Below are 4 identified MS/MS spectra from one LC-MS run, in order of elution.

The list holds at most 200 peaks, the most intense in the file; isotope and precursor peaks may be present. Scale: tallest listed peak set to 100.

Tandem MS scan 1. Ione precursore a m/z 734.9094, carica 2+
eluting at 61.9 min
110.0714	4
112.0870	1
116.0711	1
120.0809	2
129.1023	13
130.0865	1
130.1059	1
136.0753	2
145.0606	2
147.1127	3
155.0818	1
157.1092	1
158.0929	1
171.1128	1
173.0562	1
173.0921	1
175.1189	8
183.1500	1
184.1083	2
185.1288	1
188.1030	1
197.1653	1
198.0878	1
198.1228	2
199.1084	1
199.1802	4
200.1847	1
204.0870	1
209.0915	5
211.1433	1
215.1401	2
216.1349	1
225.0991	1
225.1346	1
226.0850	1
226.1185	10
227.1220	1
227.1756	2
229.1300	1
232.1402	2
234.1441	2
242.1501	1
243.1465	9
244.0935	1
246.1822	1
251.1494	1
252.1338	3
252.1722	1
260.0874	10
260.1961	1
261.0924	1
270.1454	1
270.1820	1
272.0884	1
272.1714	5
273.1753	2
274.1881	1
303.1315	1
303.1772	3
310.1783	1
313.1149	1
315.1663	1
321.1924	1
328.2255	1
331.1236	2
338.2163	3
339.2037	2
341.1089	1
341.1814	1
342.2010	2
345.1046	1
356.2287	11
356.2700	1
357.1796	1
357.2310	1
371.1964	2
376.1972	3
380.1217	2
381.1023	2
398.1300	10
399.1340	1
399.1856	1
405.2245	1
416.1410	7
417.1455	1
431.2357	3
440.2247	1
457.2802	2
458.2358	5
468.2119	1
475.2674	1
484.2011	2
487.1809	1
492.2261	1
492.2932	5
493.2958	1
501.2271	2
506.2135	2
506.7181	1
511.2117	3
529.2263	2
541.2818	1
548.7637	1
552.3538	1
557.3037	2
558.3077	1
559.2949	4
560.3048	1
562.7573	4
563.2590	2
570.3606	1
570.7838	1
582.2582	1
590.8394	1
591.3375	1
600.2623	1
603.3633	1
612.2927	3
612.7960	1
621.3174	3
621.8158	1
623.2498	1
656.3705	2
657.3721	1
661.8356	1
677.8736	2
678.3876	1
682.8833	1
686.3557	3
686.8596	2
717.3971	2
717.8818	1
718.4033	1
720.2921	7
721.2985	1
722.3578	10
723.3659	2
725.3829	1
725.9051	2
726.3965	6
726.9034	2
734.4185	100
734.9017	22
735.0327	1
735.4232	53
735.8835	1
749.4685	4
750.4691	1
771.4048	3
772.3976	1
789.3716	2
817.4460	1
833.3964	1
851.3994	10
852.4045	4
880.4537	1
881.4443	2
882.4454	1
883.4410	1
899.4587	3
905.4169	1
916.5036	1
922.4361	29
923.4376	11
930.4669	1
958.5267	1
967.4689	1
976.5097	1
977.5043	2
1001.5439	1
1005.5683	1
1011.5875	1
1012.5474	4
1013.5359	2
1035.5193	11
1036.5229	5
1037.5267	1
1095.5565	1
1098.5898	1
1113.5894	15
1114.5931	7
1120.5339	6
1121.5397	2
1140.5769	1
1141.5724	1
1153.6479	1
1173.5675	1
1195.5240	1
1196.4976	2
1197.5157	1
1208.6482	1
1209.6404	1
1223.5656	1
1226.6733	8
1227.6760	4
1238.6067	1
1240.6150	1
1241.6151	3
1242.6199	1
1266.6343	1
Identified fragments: y10 1113.5894, y1-H2O 129.1023, b3 356.2287, b2-NH3 226.1185, b2 243.1465, y11 1226.6733, y10 isotope 1114.5931, parent-NH3++ 726.3965, y4 458.2358, y11 isotope 1227.6760, imm(H) 110.0714, y9 1012.5474, y1 147.1127, y8 899.4587, y7 771.4048, b3-H2O 338.2163, y5 557.3037, parent-H2O++ 725.9051, b4 457.2802, y2 234.1441, parent-NH3++ isotope 726.9034, y8-H2O 881.4443, b3-NH3 339.2037, y6 656.3705, y1-NH3 130.0865, y11-H2O 1208.6482, b2-H2O 225.1346, y8-H2O isotope 882.4454, b2-NH3 isotope 227.1220, ITL internal 328.2255, b5-H2O 552.3538, y5 isotope 558.3077, y1-H2O isotope 130.1059, b9 1011.5875, y4-H2O 440.2247, LQD internal 357.1796, b5 570.3606, y6 isotope 657.3721, y2-H2O 216.1349, y8-H2O 2nd isotope 883.4410, b3 isotope 357.2310
What it could be:
- NKITLQDVVSHSK - almost certain, 99%

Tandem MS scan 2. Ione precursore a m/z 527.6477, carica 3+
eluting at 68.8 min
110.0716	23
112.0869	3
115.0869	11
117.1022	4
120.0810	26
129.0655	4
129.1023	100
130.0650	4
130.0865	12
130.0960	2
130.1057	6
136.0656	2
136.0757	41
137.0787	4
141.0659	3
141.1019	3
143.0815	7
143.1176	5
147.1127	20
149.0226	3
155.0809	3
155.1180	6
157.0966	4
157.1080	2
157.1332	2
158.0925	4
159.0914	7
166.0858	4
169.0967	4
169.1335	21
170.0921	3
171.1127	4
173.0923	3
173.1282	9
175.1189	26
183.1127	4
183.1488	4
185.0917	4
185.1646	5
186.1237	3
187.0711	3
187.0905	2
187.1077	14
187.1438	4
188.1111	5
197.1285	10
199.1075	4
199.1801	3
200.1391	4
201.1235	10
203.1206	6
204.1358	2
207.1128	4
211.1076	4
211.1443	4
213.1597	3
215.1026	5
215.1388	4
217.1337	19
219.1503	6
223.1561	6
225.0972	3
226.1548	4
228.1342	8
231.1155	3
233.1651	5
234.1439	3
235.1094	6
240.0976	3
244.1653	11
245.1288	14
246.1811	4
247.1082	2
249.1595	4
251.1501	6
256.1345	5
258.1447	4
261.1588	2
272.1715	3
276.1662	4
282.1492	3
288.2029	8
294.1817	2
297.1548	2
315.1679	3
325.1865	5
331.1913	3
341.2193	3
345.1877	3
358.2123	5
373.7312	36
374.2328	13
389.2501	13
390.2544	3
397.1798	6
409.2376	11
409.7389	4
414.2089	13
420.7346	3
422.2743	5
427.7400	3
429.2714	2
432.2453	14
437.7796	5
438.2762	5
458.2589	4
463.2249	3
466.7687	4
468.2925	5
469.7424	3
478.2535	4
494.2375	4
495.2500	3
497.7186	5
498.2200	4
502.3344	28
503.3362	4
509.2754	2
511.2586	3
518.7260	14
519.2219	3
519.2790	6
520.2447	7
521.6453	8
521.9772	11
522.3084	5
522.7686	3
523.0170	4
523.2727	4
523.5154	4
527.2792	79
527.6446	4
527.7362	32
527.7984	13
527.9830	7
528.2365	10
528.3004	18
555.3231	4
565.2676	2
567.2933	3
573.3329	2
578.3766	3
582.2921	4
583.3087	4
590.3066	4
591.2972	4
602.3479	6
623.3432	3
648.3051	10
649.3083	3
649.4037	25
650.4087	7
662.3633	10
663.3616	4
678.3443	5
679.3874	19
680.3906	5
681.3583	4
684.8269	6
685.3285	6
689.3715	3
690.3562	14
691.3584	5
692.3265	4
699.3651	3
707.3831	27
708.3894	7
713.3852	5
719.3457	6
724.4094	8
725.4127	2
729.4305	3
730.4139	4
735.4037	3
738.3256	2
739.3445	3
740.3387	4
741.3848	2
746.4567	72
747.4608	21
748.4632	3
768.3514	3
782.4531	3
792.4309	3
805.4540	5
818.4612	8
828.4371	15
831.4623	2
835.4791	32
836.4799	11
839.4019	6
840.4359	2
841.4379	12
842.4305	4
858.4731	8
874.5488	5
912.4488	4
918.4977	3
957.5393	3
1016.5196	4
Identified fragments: y6 746.4567, y6++ 373.7312, b7 835.4791, y4 502.3344, b6 707.3831, imm(F) 120.0810, y1 175.1189, y5 649.4037, y6 isotope 747.4608, a6 679.3874, b6-NH3 690.3562, b3 414.2089, y6++ isotope 374.2328, y3 389.2501, b7 isotope 836.4799, parent-H2O+++ isotope 521.9772, b7-H2O++ 409.2376, parent-H2O+++ 521.6453, b6 isotope 708.3894, y5 isotope 650.4087, b3-NH3 397.1798, PPVK internal 422.2743, y7++ 437.7796, parent-H2O+++ 2nd isotope 522.3084, b6-NH3 isotope 691.3584, y7 874.5488, a6 isotope 680.3906, b4++ 256.1345, PFI internal 358.2123, y1-NH3 158.0925, y4 isotope 503.3362, b8++ 466.7687, b7-H2O++ isotope 409.7389, b4-NH3 494.2375, b5-H2O 590.3066, y2 276.1662, b8-NH3++ 458.2589, parent+++ 527.6446, y3-H2O++ 186.1237, imm(R-NH3) 112.0869, b2-H2O 240.0976, b6-H2O 689.3715, y6 2nd isotope 748.4632, b4 511.2586, y6-NH3 729.4305, y3 isotope 390.2544, b6-H2O++ 345.1877, y1-H2O 157.1080, PPV internal 294.1817
What it could be:
- QERPPVKPFILTR - almost certain, 99%

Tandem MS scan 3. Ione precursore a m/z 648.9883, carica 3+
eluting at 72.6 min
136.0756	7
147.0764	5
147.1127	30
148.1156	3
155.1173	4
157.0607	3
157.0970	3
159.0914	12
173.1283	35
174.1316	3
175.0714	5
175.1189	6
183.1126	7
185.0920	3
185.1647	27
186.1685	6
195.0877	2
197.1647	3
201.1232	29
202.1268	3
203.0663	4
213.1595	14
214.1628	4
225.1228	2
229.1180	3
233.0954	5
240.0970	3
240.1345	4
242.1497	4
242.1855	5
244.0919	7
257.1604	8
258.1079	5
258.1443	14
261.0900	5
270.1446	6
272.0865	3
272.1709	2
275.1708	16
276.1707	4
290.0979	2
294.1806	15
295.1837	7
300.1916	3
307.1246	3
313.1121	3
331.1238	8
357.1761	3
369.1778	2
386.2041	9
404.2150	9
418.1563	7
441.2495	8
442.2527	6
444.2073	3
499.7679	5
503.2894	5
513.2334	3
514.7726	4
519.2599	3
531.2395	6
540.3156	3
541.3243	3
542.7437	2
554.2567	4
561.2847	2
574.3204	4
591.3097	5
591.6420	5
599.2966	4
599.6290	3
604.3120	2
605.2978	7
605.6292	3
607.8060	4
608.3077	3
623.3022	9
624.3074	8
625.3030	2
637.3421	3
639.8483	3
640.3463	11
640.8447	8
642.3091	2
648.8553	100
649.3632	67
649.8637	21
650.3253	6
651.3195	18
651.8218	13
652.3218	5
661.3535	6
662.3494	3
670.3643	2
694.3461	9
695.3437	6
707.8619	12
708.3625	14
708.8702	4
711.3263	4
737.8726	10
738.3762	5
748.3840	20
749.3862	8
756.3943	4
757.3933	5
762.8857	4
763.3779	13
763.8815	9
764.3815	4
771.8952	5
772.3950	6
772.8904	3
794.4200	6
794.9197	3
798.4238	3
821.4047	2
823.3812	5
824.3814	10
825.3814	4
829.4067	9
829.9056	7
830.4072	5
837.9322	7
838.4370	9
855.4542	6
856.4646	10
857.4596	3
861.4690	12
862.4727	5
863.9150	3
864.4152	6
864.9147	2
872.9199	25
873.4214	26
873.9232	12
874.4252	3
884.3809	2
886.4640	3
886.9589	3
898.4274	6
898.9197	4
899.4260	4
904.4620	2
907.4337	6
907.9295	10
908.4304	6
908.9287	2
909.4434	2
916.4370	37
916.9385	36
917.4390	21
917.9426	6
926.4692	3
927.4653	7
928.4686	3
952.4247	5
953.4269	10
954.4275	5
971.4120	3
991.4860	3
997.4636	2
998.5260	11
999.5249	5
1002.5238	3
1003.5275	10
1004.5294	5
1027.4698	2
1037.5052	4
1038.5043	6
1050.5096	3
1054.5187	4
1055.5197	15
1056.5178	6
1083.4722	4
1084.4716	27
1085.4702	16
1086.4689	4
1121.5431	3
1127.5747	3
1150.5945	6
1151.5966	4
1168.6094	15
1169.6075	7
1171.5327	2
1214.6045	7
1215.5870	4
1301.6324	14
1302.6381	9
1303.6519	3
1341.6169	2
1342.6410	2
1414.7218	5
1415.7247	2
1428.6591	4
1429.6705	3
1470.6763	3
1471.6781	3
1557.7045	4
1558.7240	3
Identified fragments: y17++ 916.4370, y17++ isotope 916.9385, a2 173.1283, y1 147.1127, b2 201.1232, y16++ isotope 873.4214, y16++ 872.9199, y17++ 2nd isotope 917.4390, y7 748.3840, y12++ 651.3195, y2 275.1708, y12 1301.6324, y13++ isotope 708.3625, y2-NH3 258.1443, y14-NH3++ 763.3779, y12++ isotope 651.8218, y16++ 2nd isotope 873.9232, y8 861.4690, y13++ 707.8619, y9 998.5260, y17-NH3++ 907.9295, y3 404.2150, y12 isotope 1302.6381, y14-NH3++ isotope 763.8815, y3-H2O 386.2041, y15++ 829.4067, SDQ internal 331.1238, y2-H2O 257.1604, y7 isotope 749.3862, y15++ isotope 829.9056, DQ internal 244.0919, y11 1214.6045, SSDQ internal 418.1563, b2-H2O 183.1126, y6 661.3535, y17-NH3++ isotope 908.4304, b5 531.2395, y17++ 3rd isotope 917.9426, y16-NH3++ 864.4152, y17-H2O++ 907.4337, y14++ isotope 772.3950, b3-H2O 270.1446, y14++ 771.8952, y12++ 2nd isotope 652.3218, y8 isotope 862.4727, y9++ 499.7679, SS-CO internal 147.0764, SS internal 175.0714, y9 isotope 999.5249, y13 1414.7218, EQ internal 258.1079, y4 503.2894, y15++ 2nd isotope 830.4072, QL internal 242.1497, SD internal 203.0663, y13++ 2nd isotope 708.8702, b11++ 599.2966, y5 574.3204, y14-NH3++ 2nd isotope 764.3815, y11++ 607.8060, y14-H2O++ 762.8857, y16++ 3rd isotope 874.4252, y16-H2O++ 863.9150, y10 1127.5747, y14++ 2nd isotope 772.8904, SDQL internal 444.2073, SDQ-H2O internal 313.1121, DQL internal 357.1761, y12 2nd isotope 1303.6519, y1 isotope 148.1156, VE internal 229.1180, SS-H2O internal 157.0607, b2 isotope 202.1268, y11++ isotope 608.3077, b5-H2O 513.2334, a2 isotope 174.1316, SSD-H2O internal 272.0865, EQ-H2O internal 240.0970, SSD internal 290.0979, y12-H2O++ 642.3091, y13 isotope 1415.7247, y17-NH3++ 2nd isotope 908.9287, y16-NH3++ isotope 864.9147, b10++ 542.7437
What it could be:
- ISSDQLSSEHLSSAVEQK - almost certain, 99%
Looks chimeric with: KLQEQEVFFK, charge 2, m/z 648.35; its peaks: b2 242.1855, y2 294.1806, y3 441.2495, y4 540.3156, b6 756.3943, b7 855.4542, y7 926.4692, b8 1002.5238, y8 1054.5187

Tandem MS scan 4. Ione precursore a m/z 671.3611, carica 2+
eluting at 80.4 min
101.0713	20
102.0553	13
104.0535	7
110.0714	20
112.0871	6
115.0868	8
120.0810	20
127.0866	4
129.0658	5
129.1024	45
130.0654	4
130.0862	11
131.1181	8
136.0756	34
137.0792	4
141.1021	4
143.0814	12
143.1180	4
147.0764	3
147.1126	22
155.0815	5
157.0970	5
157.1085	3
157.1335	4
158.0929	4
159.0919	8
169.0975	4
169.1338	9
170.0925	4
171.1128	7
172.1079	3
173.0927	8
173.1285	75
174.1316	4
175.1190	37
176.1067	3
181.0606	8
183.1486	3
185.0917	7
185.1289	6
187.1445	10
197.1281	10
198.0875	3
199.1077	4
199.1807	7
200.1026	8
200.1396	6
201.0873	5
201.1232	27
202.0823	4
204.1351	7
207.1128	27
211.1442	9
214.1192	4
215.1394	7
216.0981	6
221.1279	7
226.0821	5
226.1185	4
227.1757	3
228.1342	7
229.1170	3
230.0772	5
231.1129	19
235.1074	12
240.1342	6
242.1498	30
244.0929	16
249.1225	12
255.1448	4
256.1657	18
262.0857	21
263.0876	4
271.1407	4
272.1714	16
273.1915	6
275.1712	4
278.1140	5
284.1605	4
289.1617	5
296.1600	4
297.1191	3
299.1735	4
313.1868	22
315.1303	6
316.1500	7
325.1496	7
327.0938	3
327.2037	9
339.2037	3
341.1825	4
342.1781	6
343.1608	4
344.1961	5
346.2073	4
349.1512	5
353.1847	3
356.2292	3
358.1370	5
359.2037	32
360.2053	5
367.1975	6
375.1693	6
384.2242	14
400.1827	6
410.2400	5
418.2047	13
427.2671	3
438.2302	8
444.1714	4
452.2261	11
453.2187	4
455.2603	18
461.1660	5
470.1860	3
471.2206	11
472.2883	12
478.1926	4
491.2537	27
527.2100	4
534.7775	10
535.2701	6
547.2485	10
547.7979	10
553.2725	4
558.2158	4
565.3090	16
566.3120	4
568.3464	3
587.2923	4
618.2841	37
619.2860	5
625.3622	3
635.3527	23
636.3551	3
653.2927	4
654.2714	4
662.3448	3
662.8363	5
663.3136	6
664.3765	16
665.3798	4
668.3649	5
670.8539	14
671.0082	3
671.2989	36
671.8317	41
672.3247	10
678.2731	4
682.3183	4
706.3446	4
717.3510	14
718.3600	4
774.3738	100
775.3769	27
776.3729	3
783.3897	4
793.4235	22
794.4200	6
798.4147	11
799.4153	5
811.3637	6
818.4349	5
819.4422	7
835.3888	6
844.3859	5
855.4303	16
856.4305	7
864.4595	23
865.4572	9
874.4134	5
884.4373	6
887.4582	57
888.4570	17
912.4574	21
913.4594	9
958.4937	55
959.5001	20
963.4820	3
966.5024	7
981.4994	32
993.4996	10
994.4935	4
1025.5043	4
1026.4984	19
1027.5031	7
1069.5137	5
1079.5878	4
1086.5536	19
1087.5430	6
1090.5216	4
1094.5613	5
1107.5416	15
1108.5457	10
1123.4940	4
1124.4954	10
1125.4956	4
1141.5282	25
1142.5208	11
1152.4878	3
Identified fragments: y8 774.3738, y9 887.4582, y10 958.4937, y6 618.2841, y1 175.1190, ALG internal 242.1498, y8 isotope 775.3769, ALQ internal 313.1868, y10 isotope 959.5001, imm(Q) 101.0713, y11 1086.5536, b3 256.1657, b5 455.2603, y9 isotope 888.4570, EGG internal 244.0929, y7 717.3510, b4 384.2242, y4 418.2047, imm(E) 102.0553, b2 143.0814, y11-H2O++ 534.7775, y5 547.2485, b5-NH3 438.2302, a2 115.0868, GVA internal 228.1342, b4-NH3 367.1975, y11-NH3++ 535.2701, imm(R-NH3) 112.0871, AEGG internal 315.1303, EGG-H2O internal 226.0821, y6 isotope 619.2860, y7 isotope 718.3600, y1-NH3 158.0929, b7 625.3622, y1-H2O 157.1085, a5 427.2671, b6 568.3464, a4 356.2292
What it could be:
- AALQALGVAEGGER - almost certain, 99%
Looks chimeric with: AYNEAEVLYNR, charge 2, m/z 671.33; its peaks: b2 235.1074, y2 289.1617, b3 349.1512, y3 452.2261, b4 478.1926, y4 565.3090, y5 664.3765, b6 678.2731, y6 793.4235, y7 864.4595, y8 993.4996, y9 1107.5416

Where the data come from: The study's record names Homo sapiens and Mus musculus. Proteins were proteolysed with trypsin. Instrument: Q Exactive.